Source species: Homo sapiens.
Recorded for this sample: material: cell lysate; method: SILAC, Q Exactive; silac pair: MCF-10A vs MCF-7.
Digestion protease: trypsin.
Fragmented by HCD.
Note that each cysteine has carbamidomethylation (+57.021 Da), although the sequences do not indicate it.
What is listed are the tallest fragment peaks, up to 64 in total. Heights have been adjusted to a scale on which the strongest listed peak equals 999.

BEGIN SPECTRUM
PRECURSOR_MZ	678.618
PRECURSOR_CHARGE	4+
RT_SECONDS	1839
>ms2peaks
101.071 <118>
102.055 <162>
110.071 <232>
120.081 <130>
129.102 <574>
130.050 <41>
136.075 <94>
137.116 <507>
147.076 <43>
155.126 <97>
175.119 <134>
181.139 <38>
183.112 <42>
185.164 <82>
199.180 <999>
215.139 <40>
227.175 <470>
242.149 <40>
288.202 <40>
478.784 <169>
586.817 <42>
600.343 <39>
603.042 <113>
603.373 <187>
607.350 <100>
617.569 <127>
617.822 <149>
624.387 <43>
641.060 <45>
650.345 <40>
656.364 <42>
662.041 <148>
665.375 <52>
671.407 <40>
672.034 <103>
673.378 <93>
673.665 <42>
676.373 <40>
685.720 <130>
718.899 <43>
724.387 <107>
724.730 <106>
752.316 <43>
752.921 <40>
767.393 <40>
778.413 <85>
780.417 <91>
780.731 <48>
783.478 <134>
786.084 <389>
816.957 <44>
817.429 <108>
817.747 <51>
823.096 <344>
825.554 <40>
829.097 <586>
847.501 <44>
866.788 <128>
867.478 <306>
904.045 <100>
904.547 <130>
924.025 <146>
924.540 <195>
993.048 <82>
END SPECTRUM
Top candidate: LLEGEDAHLTQYKKEPVTTRQVR [firm]
Modified residues: none
Elemental formula: C118H195N35O38
Calculated monoisotopic mass: 2710.4402 Da
Protein's organism: Homo sapiens
Stretches of unproven order: G4-D6, K14-E15, P16-V22
Peak annotations: 175.119 = y(1) | 478.784 = y(8)++ | 607.350 = y(10)++ | 671.407 = y(11)++ | 752.921 = y(12)++ | 816.957 = y(13)++ | 867.478 = y(14)++ | 924.025 = y(15)++ | 662.041 = y(16)+++ | 685.720 = y(17)+++ | 786.084 = y(20)+++ | 829.097 = y(21)+++ | 866.788 = y(22)+++ | 650.345 = y(22)++++ | 227.175 = b(2) | 199.180 = a(2) | 215.139 = LT internal | 101.071 = imm. Q | 102.055 = imm. E | 110.071 = imm. H | 136.075 = imm. Y